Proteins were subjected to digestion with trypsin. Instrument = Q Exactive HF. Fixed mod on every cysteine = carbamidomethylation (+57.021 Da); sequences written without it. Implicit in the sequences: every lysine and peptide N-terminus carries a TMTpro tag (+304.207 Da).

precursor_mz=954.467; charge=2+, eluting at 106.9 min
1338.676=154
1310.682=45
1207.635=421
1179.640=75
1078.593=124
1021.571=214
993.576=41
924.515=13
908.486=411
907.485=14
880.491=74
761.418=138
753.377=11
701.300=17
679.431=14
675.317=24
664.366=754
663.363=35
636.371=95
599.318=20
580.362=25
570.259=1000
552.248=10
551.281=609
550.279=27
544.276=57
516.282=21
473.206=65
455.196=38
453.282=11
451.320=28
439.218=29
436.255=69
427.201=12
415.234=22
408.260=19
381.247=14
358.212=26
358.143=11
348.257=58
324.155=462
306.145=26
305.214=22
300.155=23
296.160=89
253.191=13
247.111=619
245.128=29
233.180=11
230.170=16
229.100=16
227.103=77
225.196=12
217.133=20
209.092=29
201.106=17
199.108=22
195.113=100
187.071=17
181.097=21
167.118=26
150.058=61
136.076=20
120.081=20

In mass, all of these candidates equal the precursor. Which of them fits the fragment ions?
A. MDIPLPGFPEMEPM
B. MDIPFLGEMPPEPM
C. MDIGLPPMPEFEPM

B
Tally of matched b and y ions: 6 for A, 14 for B and 5 for C.

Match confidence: 99%
Fragment ions:
y1 150.058
y2 247.111
y4 473.206
y5 570.259
y6 701.300
b1 436.255
b2 551.281
b3 664.366
b4 761.418
b5 908.486
b6 1021.571
b7 1078.593
b8 1207.635
b9 1338.676
y2-H2O 229.100
y3-H2O 358.143
y4-H2O 455.196
y5-H2O 552.248
a1 408.260
a3 636.371
a5 880.491
a6 993.576
a8 1179.640
a9 1310.682
PP-CO internal 167.118
GE internal 187.071
PP internal 195.113
PE-CO internal 199.108
PE-H2O internal 209.092
PF-CO internal 217.133
PE internal 227.103
PF internal 245.128
LGE internal 300.155
PPE-H2O internal 306.145
PPE internal 324.155
IPF internal 358.212
PFLG internal 415.234
PFLGE internal 544.276
PFLGEM internal 675.317
F immonium 120.081
tag ion 305.214